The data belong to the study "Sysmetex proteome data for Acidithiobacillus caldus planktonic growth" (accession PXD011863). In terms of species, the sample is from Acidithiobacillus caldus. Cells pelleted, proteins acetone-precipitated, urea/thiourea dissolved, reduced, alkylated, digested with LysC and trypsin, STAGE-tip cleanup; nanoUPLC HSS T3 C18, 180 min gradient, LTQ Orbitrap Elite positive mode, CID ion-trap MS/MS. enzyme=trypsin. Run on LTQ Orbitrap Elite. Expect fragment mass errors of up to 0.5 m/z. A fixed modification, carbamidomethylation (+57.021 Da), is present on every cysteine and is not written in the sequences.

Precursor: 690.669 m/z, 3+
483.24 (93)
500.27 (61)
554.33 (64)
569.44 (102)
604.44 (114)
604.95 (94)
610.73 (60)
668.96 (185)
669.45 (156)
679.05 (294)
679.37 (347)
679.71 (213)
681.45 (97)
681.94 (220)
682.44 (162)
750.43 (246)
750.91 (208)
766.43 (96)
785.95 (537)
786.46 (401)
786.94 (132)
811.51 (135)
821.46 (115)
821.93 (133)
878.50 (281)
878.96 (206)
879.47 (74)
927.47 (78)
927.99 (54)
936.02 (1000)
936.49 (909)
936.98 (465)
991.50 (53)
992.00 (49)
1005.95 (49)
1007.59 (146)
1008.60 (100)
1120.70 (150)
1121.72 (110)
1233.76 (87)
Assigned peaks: 750.43 is y13++; 785.95 is y14++ +A; 821.46 is y15++ +A; 878.50 is y16++ +N; 936.02 is y17++ +D; 500.27 is b5+; 483.24 is b5-NH3+; 554.33 is b6-NH3+
Match: AQDNAAAELMTSHLEALER
Certainty: 90%
Next best: none found
Molecular formula: C85H140N26O32S
Calculated monoisotopic mass: 2068.9848 Da
Cleavages seen: 5 of 18
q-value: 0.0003
Taxon: Acidithiobacillus caldus
Order not fixed by the main ion series: A1-Q2, A7-R19